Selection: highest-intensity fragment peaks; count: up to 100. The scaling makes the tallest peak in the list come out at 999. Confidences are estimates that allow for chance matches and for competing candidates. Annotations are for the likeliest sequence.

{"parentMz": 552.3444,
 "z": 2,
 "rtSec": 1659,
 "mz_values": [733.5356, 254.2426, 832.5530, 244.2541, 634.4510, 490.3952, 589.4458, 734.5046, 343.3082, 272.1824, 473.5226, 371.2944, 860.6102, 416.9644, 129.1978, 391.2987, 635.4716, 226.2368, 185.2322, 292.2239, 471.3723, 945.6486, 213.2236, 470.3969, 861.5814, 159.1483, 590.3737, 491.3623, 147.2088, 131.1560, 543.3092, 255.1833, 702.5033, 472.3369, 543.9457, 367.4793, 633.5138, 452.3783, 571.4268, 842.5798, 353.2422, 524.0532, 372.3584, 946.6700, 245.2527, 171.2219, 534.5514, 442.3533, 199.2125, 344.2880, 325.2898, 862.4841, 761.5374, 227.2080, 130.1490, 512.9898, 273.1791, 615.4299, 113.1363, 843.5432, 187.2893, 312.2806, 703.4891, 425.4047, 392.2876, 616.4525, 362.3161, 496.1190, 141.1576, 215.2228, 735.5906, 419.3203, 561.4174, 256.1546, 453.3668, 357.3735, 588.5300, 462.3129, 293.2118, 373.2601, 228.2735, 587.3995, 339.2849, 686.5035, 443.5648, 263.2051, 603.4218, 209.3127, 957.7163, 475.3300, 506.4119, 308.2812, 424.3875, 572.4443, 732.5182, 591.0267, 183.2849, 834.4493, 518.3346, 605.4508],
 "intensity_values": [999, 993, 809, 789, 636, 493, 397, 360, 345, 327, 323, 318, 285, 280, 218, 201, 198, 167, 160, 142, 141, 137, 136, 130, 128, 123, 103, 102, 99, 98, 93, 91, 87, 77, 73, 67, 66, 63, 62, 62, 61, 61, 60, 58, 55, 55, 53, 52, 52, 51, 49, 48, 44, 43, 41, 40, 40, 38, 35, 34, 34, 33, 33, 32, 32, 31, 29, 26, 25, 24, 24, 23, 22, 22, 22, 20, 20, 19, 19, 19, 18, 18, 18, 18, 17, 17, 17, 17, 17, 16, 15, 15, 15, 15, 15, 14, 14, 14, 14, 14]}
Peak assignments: no assignments
Possible identities:
* GTIVVYKVPK	tentative, 60%

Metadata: Precursors were fragmented using HCD. No biological sample was used; the peptides were synthesised.